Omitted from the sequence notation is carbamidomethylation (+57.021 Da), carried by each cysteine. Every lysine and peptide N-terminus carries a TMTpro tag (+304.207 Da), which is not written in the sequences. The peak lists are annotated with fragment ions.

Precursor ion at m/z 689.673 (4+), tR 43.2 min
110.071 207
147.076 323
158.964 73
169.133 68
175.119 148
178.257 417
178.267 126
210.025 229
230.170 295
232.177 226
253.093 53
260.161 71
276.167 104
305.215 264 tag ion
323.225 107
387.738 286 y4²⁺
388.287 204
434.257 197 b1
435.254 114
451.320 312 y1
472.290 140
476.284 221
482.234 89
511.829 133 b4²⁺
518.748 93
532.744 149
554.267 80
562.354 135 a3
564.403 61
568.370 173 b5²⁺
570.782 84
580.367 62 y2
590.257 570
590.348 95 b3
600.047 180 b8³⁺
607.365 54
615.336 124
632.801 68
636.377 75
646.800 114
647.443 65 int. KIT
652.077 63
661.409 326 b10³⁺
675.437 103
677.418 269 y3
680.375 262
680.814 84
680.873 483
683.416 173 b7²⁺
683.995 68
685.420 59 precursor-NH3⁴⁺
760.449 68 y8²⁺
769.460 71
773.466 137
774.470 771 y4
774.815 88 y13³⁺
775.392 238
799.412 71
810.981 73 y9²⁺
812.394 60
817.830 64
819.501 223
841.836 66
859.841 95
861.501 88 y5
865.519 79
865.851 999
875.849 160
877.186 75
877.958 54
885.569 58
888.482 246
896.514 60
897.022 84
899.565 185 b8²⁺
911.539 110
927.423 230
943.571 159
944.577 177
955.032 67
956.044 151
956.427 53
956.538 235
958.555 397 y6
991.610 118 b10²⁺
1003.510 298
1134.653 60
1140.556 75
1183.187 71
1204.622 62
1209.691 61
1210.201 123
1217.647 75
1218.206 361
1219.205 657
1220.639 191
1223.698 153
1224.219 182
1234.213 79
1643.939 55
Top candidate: EGVKITEKPSPPEK
Confidence in the match: 0.99
Modified residues: only the fixed ones; Calculated monoisotopic mass: 2754.6638 Da; Intensity explained: 27%; Cleavages seen: 12 of 13; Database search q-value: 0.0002; Precursor neutral mass: 2754.663 Da; Stretches of unproven order: G2-V3

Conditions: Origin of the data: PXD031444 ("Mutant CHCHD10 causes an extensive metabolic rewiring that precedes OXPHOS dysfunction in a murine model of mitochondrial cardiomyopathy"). organism=Mus musculus. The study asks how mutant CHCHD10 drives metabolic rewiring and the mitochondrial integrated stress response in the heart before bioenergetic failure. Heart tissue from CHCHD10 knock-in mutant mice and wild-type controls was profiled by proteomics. Experimental condition: material: heart. The proteins were cleaved with trypsin. Spectra were recorded on Orbitrap Fusion Lumos using HCD fragmentation.